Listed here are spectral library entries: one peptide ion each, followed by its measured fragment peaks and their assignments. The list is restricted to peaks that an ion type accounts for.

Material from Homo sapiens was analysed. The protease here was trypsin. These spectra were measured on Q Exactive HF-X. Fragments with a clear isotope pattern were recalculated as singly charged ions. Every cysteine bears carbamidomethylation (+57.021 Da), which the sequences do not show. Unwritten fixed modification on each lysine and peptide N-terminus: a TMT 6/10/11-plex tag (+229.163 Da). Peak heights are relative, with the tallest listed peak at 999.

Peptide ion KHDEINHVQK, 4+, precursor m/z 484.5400
102.055 = 34 [E immonium]
110.071 = 884 [H immonium]
230.171 = 678 [cleaved tag]
376.276 = 272 [y1]
486.327 = 34 [y2-18]
487.308 = 160 [y2-17]
504.335 = 553 [y2]
559.435 = 38 [a1]
587.429 = 36 [b1]
603.404 = 194 [y3]
724.488 = 53 [b2]
740.464 = 52 [y4]
839.516 = 410 [b3]
1053.648 = 152 [a5]
1081.643 = 208 [b5]
1167.690 = 160 [a6]
1195.686 = 999 [b6]
1304.748 = 80 [a7]
1315.719 = 129 [b7-17]
1332.743 = 46 [b7]
1333.747 = 58 [b7 13C]
Assignment confidence: 0.99

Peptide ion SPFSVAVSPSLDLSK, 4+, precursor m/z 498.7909
120.081 = 82 [F immonium]
143.118 = 71 [internal-VA-28]
157.098 = 147 [internal-SP-28]
159.113 = 35 [internal-SV-28]
167.082 = 92 [internal-SP-18]
171.113 = 62 [internal-VA]
173.129 = 52 [internal-SL-28]
185.093 = 226 [internal-SP]
187.108 = 52 [internal-SV]
201.124 = 133 [internal-SL]
229.119 = 41 [internal-LD]
230.171 = 255 [cleaved tag]
254.115 = 115 [internal-SPS-18]
258.146 = 58 [internal-SVA]
272.125 = 66 [internal-SPS]
280.166 = 69 [internal-PSL-18]
289.208 = 44 [a1]
298.177 = 34 [internal-PSL]
316.151 = 47 [internal-SLD]
317.203 = 325 [b1]
357.214 = 22 [internal-SVAV]
376.277 = 438 [y1]
386.261 = 29 [a2]
413.204 = 273 [internal-PSLD]
414.258 = 21 [b2]
445.299 = 30 [y2-18]
463.309 = 999 [y2]
533.330 = 93 [a3]
558.382 = 31 [y3-18]
561.325 = 197 [b3]
576.393 = 253 [y3]
620.362 = 105 [a4]
630.347 = 478 [b4-18]
648.357 = 539 [b4]
673.409 = 32 [y4-18]
691.421 = 228 [y4]
719.431 = 88 [a5]
729.415 = 140 [b5-18]
747.426 = 241 [b5]
790.468 = 20 [a6]
800.451 = 20 [b6-18]
804.505 = 52 [y5]
818.464 = 299 [b6]
873.527 = 23 [y6-18]
891.537 = 65 [y6]
917.533 = 91 [b7]
1004.565 = 62 [b8]
Assignment confidence: 0.99

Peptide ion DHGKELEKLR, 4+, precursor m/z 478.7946
102.055 = 61 [E immonium]
110.071 = 445 [H immonium]
158.093 = 46 [y1-17]
175.119 = 314 [y1]
230.171 = 999 [cleaved tag]
241.632 = 52 [b2(2+)]
345.198 = 227 [b1]
645.462 = 71 [y3]
887.591 = 119 [y5]
1025.580 = 244 [b5]
1138.665 = 56 [b6]
1267.708 = 116 [b7]
1430.912 = 64 [y8]
1567.972 = 412 [y9]
1596.973 = 65 [a8]
1624.967 = 170 [b8]
1912.163 = 880 [p]
Assignment confidence: 0.99